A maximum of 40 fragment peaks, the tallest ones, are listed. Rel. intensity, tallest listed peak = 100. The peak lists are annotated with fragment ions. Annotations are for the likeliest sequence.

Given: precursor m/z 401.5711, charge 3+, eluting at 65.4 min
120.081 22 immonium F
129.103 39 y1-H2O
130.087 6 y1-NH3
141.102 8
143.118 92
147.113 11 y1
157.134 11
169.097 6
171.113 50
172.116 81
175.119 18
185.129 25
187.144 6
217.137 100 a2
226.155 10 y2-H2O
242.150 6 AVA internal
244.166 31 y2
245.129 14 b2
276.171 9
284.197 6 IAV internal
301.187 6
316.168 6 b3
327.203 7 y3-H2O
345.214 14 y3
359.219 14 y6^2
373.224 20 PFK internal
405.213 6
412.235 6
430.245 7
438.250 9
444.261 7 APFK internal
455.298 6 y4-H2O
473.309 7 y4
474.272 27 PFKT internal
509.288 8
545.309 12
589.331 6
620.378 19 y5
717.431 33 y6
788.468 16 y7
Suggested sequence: MIAVAPFKTPK, probability 0.99
PTMs: none
Formula: C57H95N13O13S
Monoisotopic mass: 1201.6893 Da
Mass error: +1.8 ppm
Share of listed intensity explained: 53%
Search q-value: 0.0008
Source protein: Glutathione S-transferase A4 (Gsta4, P24472)
Taxon: Mus musculus
Neutral mass: 1201.691 Da
Peptide ends: one end was not made by the enzyme

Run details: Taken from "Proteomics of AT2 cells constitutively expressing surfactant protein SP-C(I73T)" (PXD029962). The sample was taken from Mus musculus. The sample: strain: C57BL/6J; material: isolated lung alveolar type 2 cells; genotype: Sftpc I73T knock-in with Emc3 deletion in AT2 cells (I73T/CreERT;Emc3 flox/flox). Protease used: trypsin. The mass spectrometer used was Q Exactive HF, with HCD as the fragmentation method.